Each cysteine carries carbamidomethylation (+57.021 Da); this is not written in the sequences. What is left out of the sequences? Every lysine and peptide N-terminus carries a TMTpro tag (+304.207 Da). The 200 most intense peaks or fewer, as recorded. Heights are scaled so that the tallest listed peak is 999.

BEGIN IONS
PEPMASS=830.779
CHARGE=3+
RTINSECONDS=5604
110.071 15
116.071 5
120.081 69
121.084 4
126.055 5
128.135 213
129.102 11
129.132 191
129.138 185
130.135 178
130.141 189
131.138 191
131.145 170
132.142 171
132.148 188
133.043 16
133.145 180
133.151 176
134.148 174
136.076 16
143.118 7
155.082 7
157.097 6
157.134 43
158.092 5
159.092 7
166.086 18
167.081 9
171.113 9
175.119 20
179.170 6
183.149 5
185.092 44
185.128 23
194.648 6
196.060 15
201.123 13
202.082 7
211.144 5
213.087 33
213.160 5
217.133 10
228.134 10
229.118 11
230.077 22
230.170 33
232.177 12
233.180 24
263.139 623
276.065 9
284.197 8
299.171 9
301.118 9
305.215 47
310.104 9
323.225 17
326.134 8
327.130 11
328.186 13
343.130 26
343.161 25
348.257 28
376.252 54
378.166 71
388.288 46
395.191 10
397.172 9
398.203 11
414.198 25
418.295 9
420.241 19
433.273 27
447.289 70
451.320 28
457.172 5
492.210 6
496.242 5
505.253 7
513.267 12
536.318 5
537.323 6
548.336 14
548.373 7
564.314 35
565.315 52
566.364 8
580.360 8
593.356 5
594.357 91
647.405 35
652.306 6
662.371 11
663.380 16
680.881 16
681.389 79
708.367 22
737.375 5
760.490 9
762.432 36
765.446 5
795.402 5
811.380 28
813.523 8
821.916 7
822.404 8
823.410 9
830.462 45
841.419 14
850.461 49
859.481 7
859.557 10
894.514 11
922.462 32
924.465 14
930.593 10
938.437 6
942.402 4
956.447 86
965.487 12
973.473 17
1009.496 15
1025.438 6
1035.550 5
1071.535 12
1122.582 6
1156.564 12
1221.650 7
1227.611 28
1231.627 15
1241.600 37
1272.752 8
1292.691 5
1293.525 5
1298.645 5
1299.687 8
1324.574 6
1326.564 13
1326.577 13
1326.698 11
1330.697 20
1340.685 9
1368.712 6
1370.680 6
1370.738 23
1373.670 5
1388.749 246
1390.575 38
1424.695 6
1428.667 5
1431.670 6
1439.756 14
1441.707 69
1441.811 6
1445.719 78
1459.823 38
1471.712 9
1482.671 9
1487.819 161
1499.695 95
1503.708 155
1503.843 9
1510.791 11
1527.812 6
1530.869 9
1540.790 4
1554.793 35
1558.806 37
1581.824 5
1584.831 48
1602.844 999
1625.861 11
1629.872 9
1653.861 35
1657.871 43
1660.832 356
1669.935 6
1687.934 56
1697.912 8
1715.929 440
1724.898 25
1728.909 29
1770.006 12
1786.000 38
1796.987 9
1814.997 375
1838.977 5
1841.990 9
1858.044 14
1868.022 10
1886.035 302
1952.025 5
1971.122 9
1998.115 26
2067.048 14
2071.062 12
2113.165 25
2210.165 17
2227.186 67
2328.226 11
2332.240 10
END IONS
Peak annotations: y1 +F (166.086), y2 +P (263.139), y3 +D (378.166), y4 +N (492.210), b1 +A (376.252), b2 +A (447.289), b3 +F (594.357), b4 +S (681.389), b5 +C (841.419), b6 +D (956.447), b7 +K (1388.749), b8 +V (1487.819), b9 +D (1602.844), b10 +I (1715.929), b11 +V (1814.997), b12 +A (1886.035), b14 +IN (2113.165), b4-H2O (663.380), b5-H2O (823.410), b6-H2O (938.437), b7-H2O (1370.738), b9-H2O (1584.831), b10-H2O (1697.912), b11-H2O (1796.987), b12-H2O (1868.022), b15-H2O (2210.165), a1 (348.257), a3 (566.364), a8 (1459.823), a10 (1687.934), a12 (1858.044), int VA-CO (143.118), int AI-CO (157.134), int VA (171.113), int DP-CO (185.092), int AI (185.128), int DI-CO (201.123), int ND-CO (202.082), int DP (213.087), int IV (213.160), int IN (228.134), int DI (229.118), int ND (230.077), int CD (276.065), int IVA (284.197), int AIN (299.171), int NDP (327.130), int VDI (328.186), int IND (343.161), int AIND (414.198), int DK (548.336), int DKV (647.405), int CDK (708.367), int KVDI (760.490), int DKVD (762.432), int SCDK (795.402), imm. F (120.081), imm. C(cam) (133.043), intact tag (305.215), tag reporter (128.135), tag reporter (129.132), tag reporter (129.138), tag reporter (130.135), tag reporter (130.141), tag reporter (131.138), tag reporter (131.145), tag reporter (132.142), tag reporter (132.148), tag reporter (133.145), tag reporter (133.151), tag reporter (134.148), imm. F iso1 (121.084)
Peptide: AAFSCDKVDIVAINDPF
Match confidence: near certain
PTMs: only the fixed ones | Molecular formula: C100[13C]14H178N22[15N]4O33S | Explained intensity: 73% | Neutral mass: 2489.315 Da | Stretches of unproven order: none

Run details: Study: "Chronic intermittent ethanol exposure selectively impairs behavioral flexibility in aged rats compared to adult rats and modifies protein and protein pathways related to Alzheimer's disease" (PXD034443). The sample was obtained from Rattus norvegicus. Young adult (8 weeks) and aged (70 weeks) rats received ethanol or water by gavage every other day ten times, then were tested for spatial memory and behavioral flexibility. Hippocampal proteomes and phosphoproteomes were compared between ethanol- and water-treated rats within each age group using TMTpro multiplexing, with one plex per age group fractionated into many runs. Conditions of this sample: material: hippocampus; time: aged (70 weeks old at start); tmt mix: ethanol gavage and water gavage rats; fraction: 3. For digestion, trypsin was used. Mass spectrometer used: Q Exactive HF.